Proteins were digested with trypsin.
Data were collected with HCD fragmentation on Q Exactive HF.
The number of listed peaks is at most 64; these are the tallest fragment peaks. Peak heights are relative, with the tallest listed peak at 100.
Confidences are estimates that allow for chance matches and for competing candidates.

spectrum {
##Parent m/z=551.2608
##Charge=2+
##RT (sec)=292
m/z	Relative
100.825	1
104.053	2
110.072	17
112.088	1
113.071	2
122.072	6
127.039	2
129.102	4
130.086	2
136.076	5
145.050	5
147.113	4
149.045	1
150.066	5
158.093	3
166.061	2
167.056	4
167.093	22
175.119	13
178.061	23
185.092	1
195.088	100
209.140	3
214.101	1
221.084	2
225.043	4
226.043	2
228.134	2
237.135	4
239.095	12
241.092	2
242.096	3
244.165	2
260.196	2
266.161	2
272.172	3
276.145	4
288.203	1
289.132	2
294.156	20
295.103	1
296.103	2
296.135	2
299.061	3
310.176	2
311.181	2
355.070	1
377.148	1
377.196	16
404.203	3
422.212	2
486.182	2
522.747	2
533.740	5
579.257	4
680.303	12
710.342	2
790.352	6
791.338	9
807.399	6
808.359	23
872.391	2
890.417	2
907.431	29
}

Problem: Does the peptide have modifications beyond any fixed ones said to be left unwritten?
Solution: None.

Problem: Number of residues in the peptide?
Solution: 10 residues long.

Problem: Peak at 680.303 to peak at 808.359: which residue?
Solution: The gap amounts to 128.056; the matching residue is glutamine (Q) at residue mass 128.059.

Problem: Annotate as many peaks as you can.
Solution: 104.05 = immonium M, 110.07 = immonium H, 112.09 = immonium R-NH3, 158.09 = y1-NH3, 167.09 = a2, 175.12 = y1, 195.09 = b2, 209.14 = internal-HV-CO, 228.13 = internal-VQ, 237.14 = internal-HV, 266.16 = a3, 276.15 = b3-H2O, 289.13 = y2-NH3, 294.16 = b3, 377.20 = y3, 404.20 = b4-H2O, 422.21 = b4, 522.75 = y9²⁺, 579.26 = y5, 680.30 = y6, 790.35 = y7-H2O, 791.34 = y7-NH3, 808.36 = y7, 907.43 = y8

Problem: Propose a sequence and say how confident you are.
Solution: GHVQTSDAMR (firm)

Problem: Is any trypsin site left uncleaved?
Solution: It has none.